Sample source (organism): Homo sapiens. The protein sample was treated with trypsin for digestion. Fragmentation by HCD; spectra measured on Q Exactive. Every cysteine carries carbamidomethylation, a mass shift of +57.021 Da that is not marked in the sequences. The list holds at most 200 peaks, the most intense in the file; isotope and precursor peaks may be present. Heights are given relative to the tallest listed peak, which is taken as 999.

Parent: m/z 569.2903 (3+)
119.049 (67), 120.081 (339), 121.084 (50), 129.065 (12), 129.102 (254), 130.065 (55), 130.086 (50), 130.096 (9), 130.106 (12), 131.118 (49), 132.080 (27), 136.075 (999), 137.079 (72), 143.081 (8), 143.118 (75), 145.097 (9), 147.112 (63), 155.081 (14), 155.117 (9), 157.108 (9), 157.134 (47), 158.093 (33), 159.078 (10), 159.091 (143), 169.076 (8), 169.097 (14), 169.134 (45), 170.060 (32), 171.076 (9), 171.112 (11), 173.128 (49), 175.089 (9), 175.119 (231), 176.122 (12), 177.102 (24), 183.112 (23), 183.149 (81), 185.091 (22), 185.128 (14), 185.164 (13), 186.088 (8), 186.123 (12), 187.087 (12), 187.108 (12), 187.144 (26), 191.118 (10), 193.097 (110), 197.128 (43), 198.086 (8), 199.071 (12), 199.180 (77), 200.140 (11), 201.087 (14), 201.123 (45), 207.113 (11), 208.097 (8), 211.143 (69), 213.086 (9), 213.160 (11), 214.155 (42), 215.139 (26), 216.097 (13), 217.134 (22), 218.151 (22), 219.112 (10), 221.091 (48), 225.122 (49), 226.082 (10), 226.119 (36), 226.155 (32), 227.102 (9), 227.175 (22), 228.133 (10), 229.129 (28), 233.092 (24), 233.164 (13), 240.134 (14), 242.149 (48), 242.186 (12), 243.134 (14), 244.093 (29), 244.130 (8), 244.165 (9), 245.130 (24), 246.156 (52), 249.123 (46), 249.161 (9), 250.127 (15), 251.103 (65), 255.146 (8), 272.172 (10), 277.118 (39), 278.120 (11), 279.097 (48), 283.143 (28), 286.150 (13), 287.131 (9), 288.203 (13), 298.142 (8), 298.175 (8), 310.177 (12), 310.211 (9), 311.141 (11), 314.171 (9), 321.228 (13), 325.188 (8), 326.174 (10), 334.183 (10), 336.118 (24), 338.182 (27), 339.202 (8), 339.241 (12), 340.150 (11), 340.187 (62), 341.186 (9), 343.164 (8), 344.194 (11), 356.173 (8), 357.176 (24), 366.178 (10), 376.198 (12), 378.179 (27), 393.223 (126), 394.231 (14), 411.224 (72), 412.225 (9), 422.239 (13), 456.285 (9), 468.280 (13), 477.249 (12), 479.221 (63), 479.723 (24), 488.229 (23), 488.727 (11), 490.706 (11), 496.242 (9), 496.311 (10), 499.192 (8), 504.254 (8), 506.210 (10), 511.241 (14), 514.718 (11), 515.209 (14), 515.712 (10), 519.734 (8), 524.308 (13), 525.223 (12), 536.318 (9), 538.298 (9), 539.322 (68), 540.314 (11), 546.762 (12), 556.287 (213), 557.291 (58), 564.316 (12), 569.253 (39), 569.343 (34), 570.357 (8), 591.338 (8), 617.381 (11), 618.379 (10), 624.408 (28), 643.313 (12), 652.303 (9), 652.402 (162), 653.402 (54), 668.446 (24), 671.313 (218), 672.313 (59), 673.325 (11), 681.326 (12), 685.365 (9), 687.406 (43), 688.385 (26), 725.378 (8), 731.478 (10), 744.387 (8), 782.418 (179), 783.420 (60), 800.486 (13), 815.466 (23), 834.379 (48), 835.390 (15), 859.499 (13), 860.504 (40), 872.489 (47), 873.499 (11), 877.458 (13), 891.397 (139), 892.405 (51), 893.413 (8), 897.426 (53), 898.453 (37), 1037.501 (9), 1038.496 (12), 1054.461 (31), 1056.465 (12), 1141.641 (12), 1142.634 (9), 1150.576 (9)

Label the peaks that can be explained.
m/z 175.119: y1+ +R
m/z 246.156: y2+ +A
m/z 393.223: y3+ +F
m/z 556.287: y4+ +Y
m/z 671.313: y5+ +D
m/z 834.379: y6+ +Y
m/z 891.397: y7+ +G
m/z 1054.461: y8+ +Y
m/z 226.155: b2+ +KP
m/z 339.241: b3+ +L
m/z 468.280: b4+ +E
m/z 539.322: b5+ +A
m/z 652.402: b6+ +L
m/z 815.466: b7+ +Y
m/z 872.489: b8+ +G
m/z 1150.576: b10+ +YD
m/z 157.108: y1-H2O+
m/z 158.093: y1-NH3+
m/z 229.129: y2-NH3+
m/z 376.198: y3-NH3+
m/z 321.228: b3-H2O+
m/z 624.408: a6+
m/z 157.134: internal AL-CO
m/z 183.149: internal PL-CO
m/z 185.128: internal AL
m/z 191.118: internal FA-CO
m/z 193.097: internal YG-CO
m/z 201.087: internal EA
m/z 211.143: internal PL
m/z 215.139: internal LE-CO
m/z 219.112: internal FA
m/z 221.091: internal YG
m/z 225.122: internal LE-H2O
m/z 243.134: internal LE
m/z 251.103: internal YD-CO
m/z 279.097: internal YD
m/z 283.143: internal YF-CO
m/z 311.141: internal YF
m/z 314.171: internal LEA
m/z 336.118: internal GYD
m/z 340.187: internal PLE
m/z 411.224: internal PLEA
m/z 524.308: internal PLEAL
m/z 120.081: imm. F
m/z 136.075: imm. Y
m/z 121.084: imm. F M+1
m/z 137.079: imm. Y M+1
m/z 176.122: y1+ M+1
m/z 341.186: internal PLE M+1
m/z 394.231: y3+ M+1
m/z 412.225: internal PLEA M+1
m/z 557.291: y4+ M+1
m/z 653.402: b6+ M+1
m/z 672.313: y5+ M+1
m/z 835.390: y6+ M+1
m/z 873.499: b8+ M+1
m/z 892.405: y7+ M+1
m/z 893.413: y7+ M+2

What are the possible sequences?
KPLEALYGYDYFAR (almost certain, 99%)

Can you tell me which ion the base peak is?
The peak at m/z 136.075 comes from imm. Y, that is, the immonium ion of tyrosine.

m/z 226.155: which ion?
m/z 226.155 is identified as b2+, representing the first 2 residues (KP), charge 1+.